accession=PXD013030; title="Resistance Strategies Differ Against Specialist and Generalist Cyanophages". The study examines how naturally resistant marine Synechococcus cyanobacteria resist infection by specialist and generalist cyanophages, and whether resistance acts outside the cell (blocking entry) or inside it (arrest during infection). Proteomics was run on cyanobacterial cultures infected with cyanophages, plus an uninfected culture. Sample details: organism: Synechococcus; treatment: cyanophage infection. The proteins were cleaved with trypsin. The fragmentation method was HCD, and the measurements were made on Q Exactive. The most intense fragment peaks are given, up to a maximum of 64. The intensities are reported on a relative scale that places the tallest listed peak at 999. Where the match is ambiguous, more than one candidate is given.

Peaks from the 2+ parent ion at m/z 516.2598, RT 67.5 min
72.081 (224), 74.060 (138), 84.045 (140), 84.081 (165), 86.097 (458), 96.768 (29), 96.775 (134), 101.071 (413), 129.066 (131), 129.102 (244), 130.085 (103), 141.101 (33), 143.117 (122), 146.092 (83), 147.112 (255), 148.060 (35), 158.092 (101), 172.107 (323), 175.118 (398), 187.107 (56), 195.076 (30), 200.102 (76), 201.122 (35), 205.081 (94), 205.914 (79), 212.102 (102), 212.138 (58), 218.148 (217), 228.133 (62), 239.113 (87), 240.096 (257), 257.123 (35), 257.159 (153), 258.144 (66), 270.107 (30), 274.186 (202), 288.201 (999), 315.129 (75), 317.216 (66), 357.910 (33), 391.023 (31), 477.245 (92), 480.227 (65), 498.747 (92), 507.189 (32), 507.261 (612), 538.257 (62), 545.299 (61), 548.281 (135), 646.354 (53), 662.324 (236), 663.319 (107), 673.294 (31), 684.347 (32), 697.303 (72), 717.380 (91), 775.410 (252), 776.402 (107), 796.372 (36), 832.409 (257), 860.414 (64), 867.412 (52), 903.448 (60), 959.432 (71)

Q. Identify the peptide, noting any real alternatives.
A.
#1 (cam)-AADATGVDVR (confidence 90%)

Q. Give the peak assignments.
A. 507.261 precursor-H2O^2, 101.071 a1, 175.118 y1, 172.107 a2, 832.409 y8, 72.081 Imm-V, 274.186 y2, 257.159 y2-NH3, 74.060 Imm-T, 129.066 b1, 158.092 y1-NH3, 717.380 y7, 200.102 b2, 315.129 b3, 258.144 TGV internal, 545.299 y5, 903.448 y9, 646.354 y6